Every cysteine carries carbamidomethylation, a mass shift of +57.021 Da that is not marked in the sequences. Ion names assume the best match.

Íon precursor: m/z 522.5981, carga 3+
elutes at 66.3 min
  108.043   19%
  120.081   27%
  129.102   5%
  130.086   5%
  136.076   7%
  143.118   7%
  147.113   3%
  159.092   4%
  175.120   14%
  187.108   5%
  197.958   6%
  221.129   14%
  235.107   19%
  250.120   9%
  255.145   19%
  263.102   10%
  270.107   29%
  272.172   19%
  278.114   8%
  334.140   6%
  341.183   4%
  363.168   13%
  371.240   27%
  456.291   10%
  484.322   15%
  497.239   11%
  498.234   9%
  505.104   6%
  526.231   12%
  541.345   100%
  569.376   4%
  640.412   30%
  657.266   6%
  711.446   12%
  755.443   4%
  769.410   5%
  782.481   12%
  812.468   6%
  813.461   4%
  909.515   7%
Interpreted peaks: F immonium 120.081 | Y immonium 136.076 | y1 175.120 | a2 221.129 | int(NY-CO) 250.120 | y2-NH3 255.145 | int(PGD) 270.107 | y2 272.172 | int(NY) 278.114 | b3 363.168 | y3 371.240 | y4 484.322 | a4 498.234 | b4 526.231 | y5 541.345 | y6 640.412 | b5 657.266 | y7 755.443 | y8 812.468 | y9 909.515
Possible sequences:
  TFNYMPGDVGIVPR (99%)
Modifications: none
Theoretical neutral mass: 1564.7708 Da
Mass error: +1.1 ppm
Explained intensity: 71%
Bonds covered: 11 of 13
Species: Sordaria macrospora
Stretches of unproven order: T1-N3

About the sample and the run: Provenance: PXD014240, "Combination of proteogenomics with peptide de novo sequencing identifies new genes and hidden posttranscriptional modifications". The sample under study is from Sordaria macrospora. Sample conditions: strain: R19027 (wild type); genotype: wild type; genome: PRJNA391581; material: mycelium; time: 7 days; medium: BMM liquid medium; method: trypsin digestion, pH 8. The protease here was trypsin.